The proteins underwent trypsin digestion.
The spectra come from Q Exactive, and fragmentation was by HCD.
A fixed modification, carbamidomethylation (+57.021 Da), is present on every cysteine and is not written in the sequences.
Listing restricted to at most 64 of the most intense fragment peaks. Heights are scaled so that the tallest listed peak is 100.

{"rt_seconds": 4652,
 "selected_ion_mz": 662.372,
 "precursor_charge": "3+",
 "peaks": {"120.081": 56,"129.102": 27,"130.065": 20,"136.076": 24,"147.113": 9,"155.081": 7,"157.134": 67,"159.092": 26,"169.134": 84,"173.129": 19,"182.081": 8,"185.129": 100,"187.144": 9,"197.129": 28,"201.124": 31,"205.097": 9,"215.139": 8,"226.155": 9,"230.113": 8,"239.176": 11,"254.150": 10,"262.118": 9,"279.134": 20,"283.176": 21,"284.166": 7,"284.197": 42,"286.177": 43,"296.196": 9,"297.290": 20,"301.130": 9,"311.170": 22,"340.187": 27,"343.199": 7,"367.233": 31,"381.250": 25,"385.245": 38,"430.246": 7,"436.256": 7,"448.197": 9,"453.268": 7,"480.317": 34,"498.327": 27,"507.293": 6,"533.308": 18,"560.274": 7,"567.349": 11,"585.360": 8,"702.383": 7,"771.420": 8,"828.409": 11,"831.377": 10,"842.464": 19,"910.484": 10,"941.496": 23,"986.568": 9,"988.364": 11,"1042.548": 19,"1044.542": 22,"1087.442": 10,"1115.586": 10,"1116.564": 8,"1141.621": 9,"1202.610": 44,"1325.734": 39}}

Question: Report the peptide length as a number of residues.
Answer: It contains 20 residues.

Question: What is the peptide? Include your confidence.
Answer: ALVTLSADSKPIEIFGGPVA, 99%

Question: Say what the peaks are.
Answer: 185.129 [b2] | 169.134 [internal-PV-CO] | 157.134 [a2] | 120.081 [immonium F] | 286.177 [y3] | 284.197 [b3] | 1325.734 [b13] | 385.245 [b4] | 480.317 [b5-H2O] | 201.124 [internal-VT] | 367.233 [b4-H2O] | 197.129 [internal-PV] | 498.327 [b5] | 340.187 [internal-PIE] | 311.170 [internal-GGPV] | 842.464 [y17-H2O++] | 173.129 [internal-VT-CO] | 533.308 [b11-H2O++] | 567.349 [b6-H2O] | 254.150 [internal-GPV] | 187.144 [internal-TL-CO] | 262.118 [internal-FGG] | 205.097 [internal-FG] | 226.155 [internal-KP] | 986.568 [b10] | 215.139 [internal-TL] | 585.360 [b6] | 771.420 [b8] | 343.199 [y4] | 155.081 [internal-GP] | 453.268 [internal-PIEI]

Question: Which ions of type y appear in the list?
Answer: y3 and y4.

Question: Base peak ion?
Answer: The ion b2 accounts for m/z 185.129: the first 2 residues (AL), charge 1+.